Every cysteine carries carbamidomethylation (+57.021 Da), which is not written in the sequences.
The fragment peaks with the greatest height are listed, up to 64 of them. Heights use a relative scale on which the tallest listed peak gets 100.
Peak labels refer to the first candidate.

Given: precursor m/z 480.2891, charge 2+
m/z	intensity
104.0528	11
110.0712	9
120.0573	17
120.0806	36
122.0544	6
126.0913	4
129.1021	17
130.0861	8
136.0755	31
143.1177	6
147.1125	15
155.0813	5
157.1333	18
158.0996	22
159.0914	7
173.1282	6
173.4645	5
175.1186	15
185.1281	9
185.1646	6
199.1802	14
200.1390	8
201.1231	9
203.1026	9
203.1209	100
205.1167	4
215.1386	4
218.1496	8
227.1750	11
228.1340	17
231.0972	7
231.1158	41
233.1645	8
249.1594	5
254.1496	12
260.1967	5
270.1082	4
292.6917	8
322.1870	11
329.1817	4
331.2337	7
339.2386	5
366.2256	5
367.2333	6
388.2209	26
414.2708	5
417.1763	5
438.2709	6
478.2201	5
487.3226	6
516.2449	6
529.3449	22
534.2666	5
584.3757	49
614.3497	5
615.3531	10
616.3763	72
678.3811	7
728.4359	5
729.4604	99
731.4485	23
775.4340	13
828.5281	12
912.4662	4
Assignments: 104.0528 immonium M; 175.1186 y(1); 203.1209 a(2); 231.1158 b(2); 329.1817 int. ISGA; 529.3449 y(5); 616.3763 y(6); 729.4604 y(7); 828.5281 y(8)
Peptide: MVISGALLR
Est. probability: 0.99
Other candidates: none
Modified residues: none
Theoretical neutral mass: 958.5634 Da
Precursor error: +0.3 ppm
Share of listed intensity explained: 40%
Bond coverage: 5 of 8
Precursor neutral mass: 958.564 Da

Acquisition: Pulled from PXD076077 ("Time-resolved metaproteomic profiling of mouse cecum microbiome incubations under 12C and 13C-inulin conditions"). The digest was prepared with trypsin. Fragmentation by HCD; spectra measured on Orbitrap Fusion.